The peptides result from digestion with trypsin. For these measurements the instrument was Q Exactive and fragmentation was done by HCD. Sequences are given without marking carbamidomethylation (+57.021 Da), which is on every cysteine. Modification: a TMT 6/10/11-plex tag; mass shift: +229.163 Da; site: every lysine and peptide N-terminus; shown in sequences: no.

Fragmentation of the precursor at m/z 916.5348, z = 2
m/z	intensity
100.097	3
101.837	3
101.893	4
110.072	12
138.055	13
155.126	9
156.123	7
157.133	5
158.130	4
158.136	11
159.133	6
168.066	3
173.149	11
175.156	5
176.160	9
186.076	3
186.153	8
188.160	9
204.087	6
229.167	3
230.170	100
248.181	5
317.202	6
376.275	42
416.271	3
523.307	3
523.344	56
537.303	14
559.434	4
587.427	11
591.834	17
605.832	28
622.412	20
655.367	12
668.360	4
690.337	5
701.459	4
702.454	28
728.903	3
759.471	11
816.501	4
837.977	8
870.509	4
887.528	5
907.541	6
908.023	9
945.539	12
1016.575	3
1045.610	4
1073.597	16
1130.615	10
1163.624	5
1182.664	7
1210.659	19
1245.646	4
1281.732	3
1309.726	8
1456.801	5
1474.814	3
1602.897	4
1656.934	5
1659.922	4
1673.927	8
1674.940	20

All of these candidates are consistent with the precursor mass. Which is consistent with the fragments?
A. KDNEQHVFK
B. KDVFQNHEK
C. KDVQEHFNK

A: KDNEQHVFK. Tally of matched b and y ions: 20 for A, 7 for B and 7 for C.

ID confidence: high, 99%
Explained peaks:
110.072	imm(H)
230.170	intact tag
376.275	y1
523.344	y2
537.303	b5^2
559.434	a1
587.427	b1
605.832	b6^2
622.412	y3
655.367	b7^2
702.454	b2
728.903	b8^2
759.471	y4
816.501	b3
870.509	y5-NH3
887.528	y5
908.023	parent-NH3^2
945.539	b4
1016.575	y6
1045.610	a5
1073.597	b5
1130.615	y7
1182.664	a6
1210.659	b6
1245.646	y8
1281.732	a7
1309.726	b7
1456.801	b8